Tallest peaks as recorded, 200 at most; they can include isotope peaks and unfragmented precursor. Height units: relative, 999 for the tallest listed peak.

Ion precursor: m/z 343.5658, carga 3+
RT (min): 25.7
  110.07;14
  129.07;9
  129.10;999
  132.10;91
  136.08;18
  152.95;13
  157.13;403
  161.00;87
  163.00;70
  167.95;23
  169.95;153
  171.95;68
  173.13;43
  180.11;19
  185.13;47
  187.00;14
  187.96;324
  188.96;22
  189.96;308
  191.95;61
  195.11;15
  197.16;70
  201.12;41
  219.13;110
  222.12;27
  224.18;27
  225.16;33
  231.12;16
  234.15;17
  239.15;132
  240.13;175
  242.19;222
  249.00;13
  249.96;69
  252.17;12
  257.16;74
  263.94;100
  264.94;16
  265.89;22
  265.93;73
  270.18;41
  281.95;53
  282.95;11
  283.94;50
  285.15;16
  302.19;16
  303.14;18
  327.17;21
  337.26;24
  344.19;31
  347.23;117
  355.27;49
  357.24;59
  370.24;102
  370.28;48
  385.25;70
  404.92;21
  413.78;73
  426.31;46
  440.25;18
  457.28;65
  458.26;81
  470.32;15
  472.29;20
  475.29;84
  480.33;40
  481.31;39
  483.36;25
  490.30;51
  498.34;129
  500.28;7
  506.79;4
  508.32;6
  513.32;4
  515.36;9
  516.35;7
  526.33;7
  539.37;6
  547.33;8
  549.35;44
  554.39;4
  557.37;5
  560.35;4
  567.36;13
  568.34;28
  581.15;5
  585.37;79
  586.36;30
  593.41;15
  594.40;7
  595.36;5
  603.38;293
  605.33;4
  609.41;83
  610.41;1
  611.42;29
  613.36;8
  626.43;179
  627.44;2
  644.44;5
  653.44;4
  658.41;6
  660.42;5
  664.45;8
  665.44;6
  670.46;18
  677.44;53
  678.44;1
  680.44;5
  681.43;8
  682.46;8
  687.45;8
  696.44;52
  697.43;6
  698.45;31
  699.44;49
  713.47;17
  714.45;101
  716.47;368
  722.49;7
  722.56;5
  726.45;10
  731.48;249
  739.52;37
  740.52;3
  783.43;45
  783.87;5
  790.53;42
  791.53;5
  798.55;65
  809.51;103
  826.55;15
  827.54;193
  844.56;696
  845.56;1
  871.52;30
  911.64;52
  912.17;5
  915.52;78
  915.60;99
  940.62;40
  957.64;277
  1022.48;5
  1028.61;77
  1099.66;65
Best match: ALKLKQSLK
P(correct): 98%
Elemental formula: C47H89N13O12 | Calculated monoisotopic mass: 1027.6754 Da | Precursor mass error: +0.2 ppm | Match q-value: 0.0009 | From protein: Chromatin target of PRMT1 protein (CHTOP, Q9Y3Y2) | Location: 68-76 | Precursor neutral mass: 1027.676 Da | Residues the ladder does not order: S7-K9
Interpreted peaks: 129.10 y1-18, 844.56 y7, 157.13 a2, 716.47 y6, 603.38 y5, 957.64 y8, 242.19 y2-18, 827.54 y7-17, 498.34 internal-KLKQ, 347.23 y3, 370.24 internal-LKQ, 475.29 y4, 458.26 y4-17, 585.37 y5-18, 413.78 y7-18(2+), 457.28 y4-18, 355.27 internal-LKL, 699.44 y6-17, 370.28 internal-KLK, 185.13 b2, 426.31 b4, 940.62 y8-17, 698.45 y6-18, 344.19 internal-KQS, 586.36 y5-17, 483.36 internal-LKLK, 302.19 y5(2+), 470.32 y8-18(2+), 826.55 y7-18, 682.46 b6, 664.45 b6-18, 665.44 b6-17, 845.56 y7+i

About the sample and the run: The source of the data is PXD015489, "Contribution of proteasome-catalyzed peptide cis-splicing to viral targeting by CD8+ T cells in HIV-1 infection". The biological source of the sample is Homo sapiens. The study asks whether proteasome-catalyzed peptide cis-splicing generates HLA class I-bound HIV-1 epitopes on infected cells. HLA-I peptides were immunoprecipitated from HIV-1-infected and uninfected human cell lines (C8166 T cells and CD4.221 single HLA allele transfectants) and sequenced de novo by LC-MS/MS to find spliced viral peptides. Cells lysed, HLA-I complexes immunoprecipitated with W6/32, peptides acid-eluted, RP-HPLC fractionated (odd/even pools without beta2-microglobulin), label-free LC-MS/MS on Orbitrap Fusion Lumos with de novo sequencing. Conditions of this sample: strain: C8166; material: T cell line cells; treatment: uninfected; extract: HLA class I-bound peptides (W6/32 immunoprecipitation). Protease: none. Data acquired on Orbitrap Fusion Lumos.